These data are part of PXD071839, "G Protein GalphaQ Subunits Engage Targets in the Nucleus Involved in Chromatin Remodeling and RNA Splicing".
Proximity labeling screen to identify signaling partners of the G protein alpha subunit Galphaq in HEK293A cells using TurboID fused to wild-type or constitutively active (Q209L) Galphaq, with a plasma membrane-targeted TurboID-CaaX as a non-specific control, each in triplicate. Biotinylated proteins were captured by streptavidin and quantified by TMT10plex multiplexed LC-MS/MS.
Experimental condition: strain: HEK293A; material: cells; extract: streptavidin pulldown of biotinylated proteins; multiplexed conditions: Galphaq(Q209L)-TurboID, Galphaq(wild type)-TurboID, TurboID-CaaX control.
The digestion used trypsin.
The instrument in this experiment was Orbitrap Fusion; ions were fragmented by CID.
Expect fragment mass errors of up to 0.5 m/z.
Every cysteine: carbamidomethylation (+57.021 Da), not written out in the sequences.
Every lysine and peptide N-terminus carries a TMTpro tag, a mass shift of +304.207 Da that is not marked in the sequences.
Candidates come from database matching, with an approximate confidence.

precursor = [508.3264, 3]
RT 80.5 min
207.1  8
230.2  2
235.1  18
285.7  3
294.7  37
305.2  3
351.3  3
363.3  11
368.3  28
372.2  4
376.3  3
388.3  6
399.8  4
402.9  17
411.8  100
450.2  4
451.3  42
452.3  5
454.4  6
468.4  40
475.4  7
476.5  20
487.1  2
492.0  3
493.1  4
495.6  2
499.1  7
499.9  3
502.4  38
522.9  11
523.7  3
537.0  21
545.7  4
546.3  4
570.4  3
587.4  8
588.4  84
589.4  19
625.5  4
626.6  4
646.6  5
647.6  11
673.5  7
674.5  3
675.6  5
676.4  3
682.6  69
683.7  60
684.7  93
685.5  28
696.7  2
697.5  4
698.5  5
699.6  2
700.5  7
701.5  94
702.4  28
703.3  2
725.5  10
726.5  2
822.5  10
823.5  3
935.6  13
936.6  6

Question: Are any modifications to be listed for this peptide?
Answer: The answer is no.

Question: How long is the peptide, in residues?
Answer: Number of residues: 8.

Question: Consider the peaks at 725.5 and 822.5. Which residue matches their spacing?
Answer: Observed 97.0, residue mass 97.1, matched to proline (P).

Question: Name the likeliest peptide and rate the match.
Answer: AVLIPHHK
Estimated confidence: high, 99%

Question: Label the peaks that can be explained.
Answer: 294.7 = y2^2+ or b3^2+, 351.3 = b4^2+, 363.3 = y3^2+, 376.3 = b1, 399.8 = b5^2+, 411.8 = y4^2+, 451.3 = y1, 452.3 = y1 M+1, 468.4 = y5^2+ or b6^2+, 475.4 = b2, 502.4 = precursor-18^3+, 537.0 = b7^2+, 588.4 = y2 or b3, 701.5 = b4, 702.4 = b4 M+1, 725.5 = y3, 726.5 = y3 M+1, 822.5 = y4, 823.5 = y4 M+1, 935.6 = y5 or b6

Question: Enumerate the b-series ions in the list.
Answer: b1, b2, b4, b5 and b7.

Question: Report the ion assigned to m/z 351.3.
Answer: m/z 351.3 corresponds to b4^2+, i.e. the first 4 residues (AVLI), charge 2+.

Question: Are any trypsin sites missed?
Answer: None.

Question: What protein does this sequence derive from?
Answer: SEC23-interacting protein (SEC23IP, Q9Y6Y8), residues 843 to 850.